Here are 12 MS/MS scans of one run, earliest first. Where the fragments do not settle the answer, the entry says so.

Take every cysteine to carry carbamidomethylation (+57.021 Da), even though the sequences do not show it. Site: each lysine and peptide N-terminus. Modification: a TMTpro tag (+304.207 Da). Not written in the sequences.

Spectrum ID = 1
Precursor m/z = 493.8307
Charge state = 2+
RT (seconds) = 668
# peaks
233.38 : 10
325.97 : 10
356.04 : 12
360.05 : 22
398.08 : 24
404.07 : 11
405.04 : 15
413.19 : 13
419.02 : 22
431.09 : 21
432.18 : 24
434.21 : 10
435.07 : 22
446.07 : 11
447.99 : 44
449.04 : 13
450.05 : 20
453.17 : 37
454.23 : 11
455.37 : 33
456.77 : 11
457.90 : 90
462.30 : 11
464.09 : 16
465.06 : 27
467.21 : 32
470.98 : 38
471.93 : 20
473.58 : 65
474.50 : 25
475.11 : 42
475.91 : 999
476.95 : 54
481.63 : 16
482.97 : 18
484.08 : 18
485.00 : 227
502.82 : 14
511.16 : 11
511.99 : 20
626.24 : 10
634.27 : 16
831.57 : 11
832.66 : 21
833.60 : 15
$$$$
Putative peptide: no peptide assigned
Neutral mass: 985.647 Da

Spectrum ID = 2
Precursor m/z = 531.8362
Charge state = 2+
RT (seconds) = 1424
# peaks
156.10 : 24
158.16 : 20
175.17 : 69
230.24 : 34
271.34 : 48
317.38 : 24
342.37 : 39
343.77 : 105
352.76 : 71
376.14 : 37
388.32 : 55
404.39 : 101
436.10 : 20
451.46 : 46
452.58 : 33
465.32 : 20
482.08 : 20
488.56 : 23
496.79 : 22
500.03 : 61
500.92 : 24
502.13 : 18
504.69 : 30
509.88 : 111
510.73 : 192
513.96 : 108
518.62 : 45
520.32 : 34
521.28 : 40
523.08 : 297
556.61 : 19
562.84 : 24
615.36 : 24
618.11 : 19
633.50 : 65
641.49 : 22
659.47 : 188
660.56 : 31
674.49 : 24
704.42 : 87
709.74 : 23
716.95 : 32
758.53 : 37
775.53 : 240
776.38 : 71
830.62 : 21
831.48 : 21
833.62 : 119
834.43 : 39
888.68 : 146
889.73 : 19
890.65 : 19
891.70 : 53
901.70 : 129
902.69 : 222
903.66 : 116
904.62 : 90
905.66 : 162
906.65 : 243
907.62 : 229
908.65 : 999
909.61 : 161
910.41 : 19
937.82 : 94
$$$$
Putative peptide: VQTAALR
Confidence: 60%
Neutral mass: 1061.658 Da
What each peak is: {"158.16": "y1-NH3", "175.17": "y1", "271.34": "y2-NH3", "342.37": "y3-NH3", "404.39": "b1", "523.08": "parent-H2O++", "615.36": "b3-H2O", "633.50": "b3", "641.49": "y6-H2O", "659.47": "y6", "660.56": "y6 13C", "704.42": "b4", "758.53": "b5-NH3", "775.53": "b5", "776.38": "b5 13C", "888.68": "b6", "889.73": "b6 13C"}

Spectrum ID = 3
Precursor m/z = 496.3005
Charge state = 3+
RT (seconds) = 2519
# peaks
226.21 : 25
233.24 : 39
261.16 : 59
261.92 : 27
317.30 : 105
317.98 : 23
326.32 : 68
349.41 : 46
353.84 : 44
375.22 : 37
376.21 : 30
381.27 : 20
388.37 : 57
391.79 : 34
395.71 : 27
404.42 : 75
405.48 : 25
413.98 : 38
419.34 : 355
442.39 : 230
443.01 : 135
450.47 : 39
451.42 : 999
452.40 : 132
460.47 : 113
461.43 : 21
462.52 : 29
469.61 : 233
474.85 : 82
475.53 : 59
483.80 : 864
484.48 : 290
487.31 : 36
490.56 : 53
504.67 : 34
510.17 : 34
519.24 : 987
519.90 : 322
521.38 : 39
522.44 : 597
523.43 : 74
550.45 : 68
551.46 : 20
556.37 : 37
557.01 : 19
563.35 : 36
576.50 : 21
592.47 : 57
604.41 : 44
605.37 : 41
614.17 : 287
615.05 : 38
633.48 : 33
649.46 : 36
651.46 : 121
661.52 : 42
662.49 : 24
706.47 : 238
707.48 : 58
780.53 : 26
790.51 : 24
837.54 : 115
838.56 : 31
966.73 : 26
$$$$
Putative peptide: M[Oxidation]AALESLK
Confidence: 55%
Runners-up: VASVEM[Oxidation]VK (25%)
The fragments do not clearly separate these candidates.
Neutral mass: 1485.880 Da
What each peak is, taking the likeliest candidate: {"451.42": "y1", "519.24": "b7++", "633.48": "y3-H2O", "651.46": "y3", "780.53": "y4"}

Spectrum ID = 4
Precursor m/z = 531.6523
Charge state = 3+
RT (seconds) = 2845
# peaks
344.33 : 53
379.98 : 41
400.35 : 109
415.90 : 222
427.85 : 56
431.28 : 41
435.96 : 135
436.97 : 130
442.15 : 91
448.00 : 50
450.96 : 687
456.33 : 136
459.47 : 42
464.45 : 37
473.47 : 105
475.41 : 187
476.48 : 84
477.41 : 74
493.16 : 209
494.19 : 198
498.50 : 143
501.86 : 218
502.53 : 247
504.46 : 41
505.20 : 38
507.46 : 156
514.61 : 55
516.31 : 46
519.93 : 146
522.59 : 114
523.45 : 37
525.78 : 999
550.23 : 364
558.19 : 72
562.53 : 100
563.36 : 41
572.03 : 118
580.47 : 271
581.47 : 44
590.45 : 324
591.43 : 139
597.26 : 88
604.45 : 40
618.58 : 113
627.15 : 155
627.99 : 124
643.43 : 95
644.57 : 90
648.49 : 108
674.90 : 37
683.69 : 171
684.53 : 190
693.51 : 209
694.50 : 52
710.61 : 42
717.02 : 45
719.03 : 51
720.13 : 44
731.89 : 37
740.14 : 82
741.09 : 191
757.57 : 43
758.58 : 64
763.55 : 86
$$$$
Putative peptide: unknown
Neutral mass: 1591.935 Da

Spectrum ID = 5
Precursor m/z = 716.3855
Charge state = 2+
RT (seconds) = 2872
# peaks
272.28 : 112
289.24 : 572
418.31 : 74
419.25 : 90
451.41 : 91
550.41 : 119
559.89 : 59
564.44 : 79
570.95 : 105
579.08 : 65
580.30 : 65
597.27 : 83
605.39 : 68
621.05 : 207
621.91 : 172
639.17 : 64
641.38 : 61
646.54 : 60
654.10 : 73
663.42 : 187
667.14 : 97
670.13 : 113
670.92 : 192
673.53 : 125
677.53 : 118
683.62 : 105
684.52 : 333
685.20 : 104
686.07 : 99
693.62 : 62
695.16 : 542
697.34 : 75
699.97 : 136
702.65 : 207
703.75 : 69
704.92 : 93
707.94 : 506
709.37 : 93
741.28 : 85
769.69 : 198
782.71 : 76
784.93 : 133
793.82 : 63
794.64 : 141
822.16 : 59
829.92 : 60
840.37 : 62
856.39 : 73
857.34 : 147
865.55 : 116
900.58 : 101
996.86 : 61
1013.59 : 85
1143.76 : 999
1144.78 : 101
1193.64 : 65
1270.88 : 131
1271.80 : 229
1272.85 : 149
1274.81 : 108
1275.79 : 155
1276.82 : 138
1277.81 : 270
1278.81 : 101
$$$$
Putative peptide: NLGLYYDNR
Confidence: 60%
Neutral mass: 1430.756 Da
What each peak is: {"272.28": "y2-NH3", "289.24": "y2", "419.25": "b1", "550.41": "y4-NH3", "684.52": "b4-H2O", "702.65": "b4", "703.75": "b4 13C", "865.55": "b5", "900.58": "y7", "1013.59": "y8", "1143.76": "b7", "1144.78": "b7 13C"}

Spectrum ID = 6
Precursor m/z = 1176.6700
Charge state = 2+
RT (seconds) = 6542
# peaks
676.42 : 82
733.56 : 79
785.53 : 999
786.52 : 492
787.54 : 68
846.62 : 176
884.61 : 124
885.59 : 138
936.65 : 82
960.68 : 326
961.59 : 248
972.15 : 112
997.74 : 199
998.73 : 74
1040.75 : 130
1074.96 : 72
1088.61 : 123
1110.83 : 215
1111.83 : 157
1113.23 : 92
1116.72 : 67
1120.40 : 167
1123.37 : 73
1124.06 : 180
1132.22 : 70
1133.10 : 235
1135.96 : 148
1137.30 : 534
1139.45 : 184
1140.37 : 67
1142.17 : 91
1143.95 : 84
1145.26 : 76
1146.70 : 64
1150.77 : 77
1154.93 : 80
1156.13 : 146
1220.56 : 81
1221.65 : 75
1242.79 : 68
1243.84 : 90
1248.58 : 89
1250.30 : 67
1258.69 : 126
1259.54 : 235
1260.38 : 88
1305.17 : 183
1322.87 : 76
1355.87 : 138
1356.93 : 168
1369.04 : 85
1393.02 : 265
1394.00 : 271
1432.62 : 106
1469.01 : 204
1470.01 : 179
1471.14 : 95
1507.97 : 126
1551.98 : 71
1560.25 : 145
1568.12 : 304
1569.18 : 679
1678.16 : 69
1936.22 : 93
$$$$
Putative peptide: unknown
Neutral mass: 2351.325 Da

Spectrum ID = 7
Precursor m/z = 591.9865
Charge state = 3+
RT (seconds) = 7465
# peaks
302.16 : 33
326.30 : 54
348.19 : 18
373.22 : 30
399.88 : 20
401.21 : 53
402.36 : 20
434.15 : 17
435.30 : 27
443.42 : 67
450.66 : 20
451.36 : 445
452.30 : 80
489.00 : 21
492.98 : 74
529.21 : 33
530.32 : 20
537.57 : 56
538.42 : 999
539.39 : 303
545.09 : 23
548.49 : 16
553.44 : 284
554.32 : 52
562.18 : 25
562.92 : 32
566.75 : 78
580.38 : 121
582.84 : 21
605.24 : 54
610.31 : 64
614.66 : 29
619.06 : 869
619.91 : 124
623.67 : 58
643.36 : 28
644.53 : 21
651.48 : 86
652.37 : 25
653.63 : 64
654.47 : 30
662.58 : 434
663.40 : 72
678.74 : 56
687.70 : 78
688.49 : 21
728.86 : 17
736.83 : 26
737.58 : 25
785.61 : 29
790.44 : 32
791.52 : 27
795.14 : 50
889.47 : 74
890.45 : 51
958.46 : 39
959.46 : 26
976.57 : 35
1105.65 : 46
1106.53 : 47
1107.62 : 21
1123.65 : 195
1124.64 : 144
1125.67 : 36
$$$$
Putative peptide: not identified
Neutral mass: 1772.938 Da

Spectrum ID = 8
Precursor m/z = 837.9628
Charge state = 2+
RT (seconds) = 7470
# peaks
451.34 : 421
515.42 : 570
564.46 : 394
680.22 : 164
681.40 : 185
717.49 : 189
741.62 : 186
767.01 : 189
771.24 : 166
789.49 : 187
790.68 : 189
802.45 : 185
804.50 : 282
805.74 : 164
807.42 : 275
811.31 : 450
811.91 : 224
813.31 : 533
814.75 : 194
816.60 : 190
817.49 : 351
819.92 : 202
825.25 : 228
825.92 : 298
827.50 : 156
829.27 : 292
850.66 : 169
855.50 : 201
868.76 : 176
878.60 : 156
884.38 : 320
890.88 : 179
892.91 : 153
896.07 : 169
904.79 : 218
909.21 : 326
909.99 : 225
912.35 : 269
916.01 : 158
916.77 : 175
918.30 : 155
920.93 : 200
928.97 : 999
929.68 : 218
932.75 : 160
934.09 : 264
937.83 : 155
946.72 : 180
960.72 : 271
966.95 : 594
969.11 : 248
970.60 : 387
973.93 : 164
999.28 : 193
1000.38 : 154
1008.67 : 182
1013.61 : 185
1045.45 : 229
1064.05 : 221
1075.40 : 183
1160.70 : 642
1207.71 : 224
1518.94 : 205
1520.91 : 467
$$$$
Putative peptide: none found
Neutral mass: 1673.911 Da

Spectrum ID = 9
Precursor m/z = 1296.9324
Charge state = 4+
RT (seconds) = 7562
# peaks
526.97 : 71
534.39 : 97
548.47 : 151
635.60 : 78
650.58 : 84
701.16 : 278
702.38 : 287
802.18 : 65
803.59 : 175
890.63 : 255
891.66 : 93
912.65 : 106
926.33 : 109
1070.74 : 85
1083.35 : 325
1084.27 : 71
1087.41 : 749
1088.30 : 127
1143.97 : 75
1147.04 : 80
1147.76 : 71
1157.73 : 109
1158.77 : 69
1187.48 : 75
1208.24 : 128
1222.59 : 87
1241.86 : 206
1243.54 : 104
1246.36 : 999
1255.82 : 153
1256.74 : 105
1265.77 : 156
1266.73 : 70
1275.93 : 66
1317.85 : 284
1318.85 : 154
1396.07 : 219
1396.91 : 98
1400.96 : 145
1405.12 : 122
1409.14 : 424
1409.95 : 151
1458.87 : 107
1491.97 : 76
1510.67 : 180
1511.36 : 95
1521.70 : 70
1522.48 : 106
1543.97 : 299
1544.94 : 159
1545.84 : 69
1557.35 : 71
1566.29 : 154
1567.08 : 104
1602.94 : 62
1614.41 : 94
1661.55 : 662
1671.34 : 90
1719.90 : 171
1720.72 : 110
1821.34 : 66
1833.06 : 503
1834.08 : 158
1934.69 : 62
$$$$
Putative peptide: not identified
Neutral mass: 5183.700 Da

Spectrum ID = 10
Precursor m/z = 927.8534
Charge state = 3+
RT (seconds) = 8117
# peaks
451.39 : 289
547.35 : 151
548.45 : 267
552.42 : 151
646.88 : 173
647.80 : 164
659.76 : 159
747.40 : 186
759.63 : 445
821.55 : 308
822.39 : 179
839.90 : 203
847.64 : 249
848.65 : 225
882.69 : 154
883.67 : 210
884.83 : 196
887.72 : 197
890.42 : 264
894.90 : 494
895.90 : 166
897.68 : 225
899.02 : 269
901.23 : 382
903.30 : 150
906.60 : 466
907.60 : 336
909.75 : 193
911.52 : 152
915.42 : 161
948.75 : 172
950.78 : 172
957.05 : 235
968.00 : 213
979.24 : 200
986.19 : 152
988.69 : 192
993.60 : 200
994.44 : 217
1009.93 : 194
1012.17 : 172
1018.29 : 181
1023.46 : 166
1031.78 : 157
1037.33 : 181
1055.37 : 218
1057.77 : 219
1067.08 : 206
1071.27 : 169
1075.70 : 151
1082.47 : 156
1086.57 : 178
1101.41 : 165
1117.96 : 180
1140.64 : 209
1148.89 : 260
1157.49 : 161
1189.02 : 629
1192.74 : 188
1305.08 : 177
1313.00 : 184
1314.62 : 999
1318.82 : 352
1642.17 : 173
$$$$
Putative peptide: TPEDFVFPLLPNEELREK
Confidence: 75%
Neutral mass: 2780.538 Da
What each peak is: {"451.39": "y1", "747.40": "b4", "821.55": "y11++", "894.90": "y12++", "993.60": "b6", "1018.29": "y14++", "1023.46": "b15++", "1075.70": "y15++", "1140.64": "b7", "1189.02": "y17++", "1318.82": "y8", "1642.17": "y11"}

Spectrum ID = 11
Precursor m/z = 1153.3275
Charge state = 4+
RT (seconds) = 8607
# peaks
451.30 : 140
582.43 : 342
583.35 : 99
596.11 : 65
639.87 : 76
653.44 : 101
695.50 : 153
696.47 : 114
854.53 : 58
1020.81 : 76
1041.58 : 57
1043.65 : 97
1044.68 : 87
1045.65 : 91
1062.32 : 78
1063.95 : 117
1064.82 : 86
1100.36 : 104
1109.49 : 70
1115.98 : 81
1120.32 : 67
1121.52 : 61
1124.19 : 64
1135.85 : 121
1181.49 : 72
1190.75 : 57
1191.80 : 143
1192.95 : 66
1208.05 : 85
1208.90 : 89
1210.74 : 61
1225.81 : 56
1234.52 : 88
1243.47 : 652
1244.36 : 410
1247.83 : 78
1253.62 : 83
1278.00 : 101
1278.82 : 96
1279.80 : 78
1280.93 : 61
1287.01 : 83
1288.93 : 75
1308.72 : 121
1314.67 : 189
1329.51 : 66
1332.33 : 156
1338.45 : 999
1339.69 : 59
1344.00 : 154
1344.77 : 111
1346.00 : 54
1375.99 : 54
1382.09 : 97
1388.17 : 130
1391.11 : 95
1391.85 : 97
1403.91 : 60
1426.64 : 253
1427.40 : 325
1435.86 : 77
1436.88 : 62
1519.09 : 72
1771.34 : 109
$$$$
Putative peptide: GEAYEPLAWNPEESTGGPHSAPPTAPSPFLFSETTAMK
Confidence: 90%
Molecular formula: C196[13C]14H311N45[15N]4O65S
Theoretical neutral mass: 4609.2608 Da
From protein: Tumor necrosis factor alpha-induced protein 3 (TNFAIP3, P21580)
Residues: 440-477
Neutral mass: 4609.281 Da
Residues the ladder does not order: G1-E5, P6-A8, W9-N10, P11-S20, P22-T24, P26-T35
What each peak is: {"451.30": "y1", "582.43": "y2", "583.35": "y2 13C", "653.44": "y3", "854.53": "b5", "1063.95": "y17++", "1135.85": "b8", "1208.05": "b20++", "1234.52": "b21-H2O++ or b21-NH3++", "1243.47": "b21++", "1314.67": "y9-NH3", "1382.09": "b24-H2O++ or b24-NH3++", "1391.11": "b24++", "1426.64": "b25++", "1435.86": "b10", "1436.88": "b10 13C"}

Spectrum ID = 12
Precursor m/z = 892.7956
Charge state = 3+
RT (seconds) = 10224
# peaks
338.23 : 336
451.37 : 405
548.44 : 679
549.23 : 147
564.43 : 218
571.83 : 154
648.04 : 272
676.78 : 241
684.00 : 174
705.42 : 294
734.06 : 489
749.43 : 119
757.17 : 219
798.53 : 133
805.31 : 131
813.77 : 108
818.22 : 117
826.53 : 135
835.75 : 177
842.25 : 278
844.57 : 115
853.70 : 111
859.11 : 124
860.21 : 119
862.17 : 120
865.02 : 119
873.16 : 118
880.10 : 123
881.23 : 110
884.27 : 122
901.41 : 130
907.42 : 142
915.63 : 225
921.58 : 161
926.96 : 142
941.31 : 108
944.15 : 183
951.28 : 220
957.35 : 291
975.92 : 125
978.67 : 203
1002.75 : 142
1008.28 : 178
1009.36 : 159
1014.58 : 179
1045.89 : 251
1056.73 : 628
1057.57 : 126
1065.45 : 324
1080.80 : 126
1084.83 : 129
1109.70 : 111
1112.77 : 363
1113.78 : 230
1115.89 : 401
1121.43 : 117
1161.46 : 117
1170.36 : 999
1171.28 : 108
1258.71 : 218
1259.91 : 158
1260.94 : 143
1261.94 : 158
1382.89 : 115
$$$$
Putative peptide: none found
Neutral mass: 2675.365 Da

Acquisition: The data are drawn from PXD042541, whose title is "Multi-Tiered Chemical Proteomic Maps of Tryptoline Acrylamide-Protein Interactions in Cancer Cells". The sample was prepared from Homo sapiens. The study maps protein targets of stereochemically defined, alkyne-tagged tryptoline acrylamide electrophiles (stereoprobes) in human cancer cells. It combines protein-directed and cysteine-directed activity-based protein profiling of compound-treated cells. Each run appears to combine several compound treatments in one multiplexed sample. Experimental condition: strain: Ramos; material: cells. Enzyme used for proteolysis: trypsin. Fragmentation used: CID. Expect fragment mass errors of up to 0.5 m/z.